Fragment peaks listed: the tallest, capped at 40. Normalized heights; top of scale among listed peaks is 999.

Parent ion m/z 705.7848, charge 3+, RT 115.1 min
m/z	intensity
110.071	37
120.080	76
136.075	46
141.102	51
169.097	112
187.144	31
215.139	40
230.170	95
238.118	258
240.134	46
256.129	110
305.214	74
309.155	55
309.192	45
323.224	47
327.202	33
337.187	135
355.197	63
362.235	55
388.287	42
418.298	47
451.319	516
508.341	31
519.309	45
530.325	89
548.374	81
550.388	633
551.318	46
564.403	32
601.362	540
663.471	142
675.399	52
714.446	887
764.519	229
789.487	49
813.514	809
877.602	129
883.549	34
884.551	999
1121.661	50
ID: [TMTpro]-GPAALVAPASVITIVK[TMTpro]
Conf.: 99%
Modifications: a TMTpro tag on the N-terminus and a TMTpro tag on K16
Elemental formula: C86[13C]14H173N19[15N]4O25
Precursor mass error: +0.1 ppm
Explained intensity: 85%
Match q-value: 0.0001
From protein: Transcription factor MafF (Maff, O54791)
Protein positions: 126-141
Species: Mus musculus
Neutral mass: 2114.333 Da
Order taken from the database: P2-A3, P8-V11
What each peak is: b7 884.551, b5 714.446, b6 813.514, y2 550.388, b4 601.362, y1 451.319, internal-PAS-18 238.118, y4 764.519, y3 663.471, y5 877.602, internal-PA 169.097, internal-PAS 256.129, b3 530.325, intact tag 305.214, internal-PASV 355.197, b1 362.235, internal-PA-28 141.102, b10-18 1121.661, internal-PAA 240.134, internal-IT 215.139, internal-IT-28 187.144

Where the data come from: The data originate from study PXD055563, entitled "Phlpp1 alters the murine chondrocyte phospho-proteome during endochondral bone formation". Material from Mus musculus was analysed. Sample details: material: chondrocytes; extract: total protein (unenriched); fraction: 10. Cleavage enzyme: trypsin. Source instrument: Orbitrap Fusion Lumos.